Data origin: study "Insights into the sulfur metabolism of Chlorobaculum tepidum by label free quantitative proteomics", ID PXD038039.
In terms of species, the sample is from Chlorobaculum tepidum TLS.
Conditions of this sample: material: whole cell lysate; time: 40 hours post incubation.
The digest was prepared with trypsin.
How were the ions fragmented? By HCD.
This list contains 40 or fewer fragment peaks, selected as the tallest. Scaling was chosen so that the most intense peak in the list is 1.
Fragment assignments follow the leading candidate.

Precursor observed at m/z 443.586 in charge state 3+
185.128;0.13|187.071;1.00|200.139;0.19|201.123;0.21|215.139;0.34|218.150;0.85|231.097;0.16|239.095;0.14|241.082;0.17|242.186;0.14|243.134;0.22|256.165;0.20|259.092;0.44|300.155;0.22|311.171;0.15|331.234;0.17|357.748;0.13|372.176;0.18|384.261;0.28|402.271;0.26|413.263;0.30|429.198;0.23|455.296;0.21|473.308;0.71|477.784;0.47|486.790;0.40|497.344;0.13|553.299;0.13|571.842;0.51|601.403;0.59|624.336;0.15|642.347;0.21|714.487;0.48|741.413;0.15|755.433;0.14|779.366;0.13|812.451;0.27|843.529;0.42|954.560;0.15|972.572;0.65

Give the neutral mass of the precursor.
Computed: 1327.736 Da. Method: (m/z − 1.00728) × 3.

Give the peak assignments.
185.128,internal AI
187.071,b2
200.139,y2-H2O
201.123,y2-NH3
215.139,internal IE-CO
218.150,y2
231.097,internal EE-CO
241.082,internal EE-H2O
242.186,internal LK
243.134,internal IE
256.165,internal AAI
259.092,internal EE
300.155,internal EGI
331.234,y3
357.748,y7²⁺
372.176,internal IEE
384.261,y4-H2O
402.271,y4
413.263,y8-H2O²⁺
429.198,internal EGIE
473.308,y5
477.784,y9-H2O²⁺
486.790,y9²⁺
571.842,y11²⁺
601.403,y6
714.487,y7
843.529,y8
954.560,y9-H2O
972.572,y9

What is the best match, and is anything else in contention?
GEGIEELKAAIAK
Certainty: 99%

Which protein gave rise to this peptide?
Ferrous iron transport protein B (feoB-1, Q8KBP3), residues 166 to 178.

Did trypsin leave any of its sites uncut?
Yes, 1: after K8.

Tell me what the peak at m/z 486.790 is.
m/z: 486.790 | Ion: y9²⁺ | Description: the last 9 residues (EELKAAIAK), charge 2+

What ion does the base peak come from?
m/z 187.071, ion b2, the first 2 residues (GE), charge 1+.